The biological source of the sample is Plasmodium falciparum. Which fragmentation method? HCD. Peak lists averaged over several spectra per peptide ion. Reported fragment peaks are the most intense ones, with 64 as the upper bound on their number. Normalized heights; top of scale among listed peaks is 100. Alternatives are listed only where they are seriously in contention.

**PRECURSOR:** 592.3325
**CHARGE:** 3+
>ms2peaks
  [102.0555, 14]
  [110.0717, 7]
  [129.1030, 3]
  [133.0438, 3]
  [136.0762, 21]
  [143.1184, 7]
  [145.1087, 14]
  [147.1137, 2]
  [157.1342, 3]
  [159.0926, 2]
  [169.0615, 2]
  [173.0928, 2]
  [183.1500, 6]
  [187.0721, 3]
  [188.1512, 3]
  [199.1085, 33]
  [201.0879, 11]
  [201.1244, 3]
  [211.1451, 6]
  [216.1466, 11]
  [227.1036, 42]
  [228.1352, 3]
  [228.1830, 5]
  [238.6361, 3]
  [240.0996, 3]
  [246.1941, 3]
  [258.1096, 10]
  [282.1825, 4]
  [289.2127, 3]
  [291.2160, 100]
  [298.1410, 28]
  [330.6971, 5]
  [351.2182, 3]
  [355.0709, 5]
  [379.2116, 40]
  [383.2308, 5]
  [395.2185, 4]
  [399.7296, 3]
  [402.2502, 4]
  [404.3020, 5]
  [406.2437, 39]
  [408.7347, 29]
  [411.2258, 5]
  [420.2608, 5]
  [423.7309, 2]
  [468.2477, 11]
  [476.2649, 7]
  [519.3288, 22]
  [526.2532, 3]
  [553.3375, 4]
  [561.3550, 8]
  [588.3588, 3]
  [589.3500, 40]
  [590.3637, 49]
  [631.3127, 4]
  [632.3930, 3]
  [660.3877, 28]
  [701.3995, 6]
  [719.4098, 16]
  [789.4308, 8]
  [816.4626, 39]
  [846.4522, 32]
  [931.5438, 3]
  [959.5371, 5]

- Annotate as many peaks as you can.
  y1 291.22; y2 406.24; y3 519.33; y4 590.36; y5 719.41; y6 816.46; y6++ 408.73; b1 216.15; b2 379.21; b3 476.26; b4 589.35; b5 660.39; b6 789.43; b7 846.45; b8 959.54; y5-H2O 701.40; y6-H2O++ 399.73; a1 188.15; a2 351.22; a4 561.36; a5 632.39; a8 931.54; internal-EG-H2O 169.06; internal-AE-CO 173.09; internal-PL-CO 183.15; internal-EG 187.07; internal-PE-CO 199.11; internal-AE 201.09; internal-PL 211.15; internal-PE 227.10; internal-AEG-H2O 240.10; internal-AEG 258.11; internal-PLA 282.18; internal-PEA 298.14; internal-PLAE 411.23; internal-PLAEG 468.25; internal-PEAID 526.25; E immonium 102.06; Y immonium 136.08; whole tag 145.11

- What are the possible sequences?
  [iTRAQ4plex]-AYPLAEGLPEAIDK[iTRAQ4plex] [99%]

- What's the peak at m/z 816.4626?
  Assignment for m/z 816.4626: y6, i.e. the last 6 residues (PEAIDK), charge 1+.

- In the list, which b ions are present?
  b1, b2, b3, b4, b5, b6, b7 and b8.

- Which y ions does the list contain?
  y1, y2, y3, y4, y5 and y6.